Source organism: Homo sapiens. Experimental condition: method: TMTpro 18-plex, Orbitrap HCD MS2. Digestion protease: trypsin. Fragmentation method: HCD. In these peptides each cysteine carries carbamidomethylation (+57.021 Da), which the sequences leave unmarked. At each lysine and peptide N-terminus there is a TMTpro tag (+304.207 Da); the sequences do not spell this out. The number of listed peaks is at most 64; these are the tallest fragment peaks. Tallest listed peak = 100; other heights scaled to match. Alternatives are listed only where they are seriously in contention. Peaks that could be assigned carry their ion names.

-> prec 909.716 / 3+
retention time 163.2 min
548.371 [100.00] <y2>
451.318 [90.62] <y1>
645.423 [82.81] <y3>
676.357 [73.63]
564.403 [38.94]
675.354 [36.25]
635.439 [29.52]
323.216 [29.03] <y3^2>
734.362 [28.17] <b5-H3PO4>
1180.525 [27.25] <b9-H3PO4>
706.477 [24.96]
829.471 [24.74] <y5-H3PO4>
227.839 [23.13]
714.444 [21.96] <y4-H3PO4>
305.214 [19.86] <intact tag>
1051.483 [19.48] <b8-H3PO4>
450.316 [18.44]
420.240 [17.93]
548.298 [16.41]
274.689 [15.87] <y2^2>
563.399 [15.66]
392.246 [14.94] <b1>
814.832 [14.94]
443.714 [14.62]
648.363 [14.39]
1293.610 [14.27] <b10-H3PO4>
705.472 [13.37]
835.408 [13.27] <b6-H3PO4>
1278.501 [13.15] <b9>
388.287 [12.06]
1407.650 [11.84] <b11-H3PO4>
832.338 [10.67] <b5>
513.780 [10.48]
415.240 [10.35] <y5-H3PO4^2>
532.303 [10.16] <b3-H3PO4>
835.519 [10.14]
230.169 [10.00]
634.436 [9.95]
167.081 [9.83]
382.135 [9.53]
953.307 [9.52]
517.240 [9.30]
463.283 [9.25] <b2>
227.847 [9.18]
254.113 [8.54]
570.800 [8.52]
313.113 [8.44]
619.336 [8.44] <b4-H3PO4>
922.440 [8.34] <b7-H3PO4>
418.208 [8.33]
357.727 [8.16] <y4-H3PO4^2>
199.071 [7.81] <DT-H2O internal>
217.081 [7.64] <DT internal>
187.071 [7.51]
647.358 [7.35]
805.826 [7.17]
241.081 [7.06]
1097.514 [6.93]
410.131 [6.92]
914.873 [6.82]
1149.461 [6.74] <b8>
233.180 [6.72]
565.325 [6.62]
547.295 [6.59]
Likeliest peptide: SAS[+79.9663]SDTSEELNS[+79.9663]QDS[+79.9663]PPK
Certainty: moderate
Competing matches: SASS[+79.9663]DTSEELNS[+79.9663]QDS[+79.9663]PPK (very low)
From protein: Na(+)/H(+) exchange regulatory cofactor NHE-RF1 (NHERF1, O14745)
Position in protein: 288-305
Organism: Homo sapiens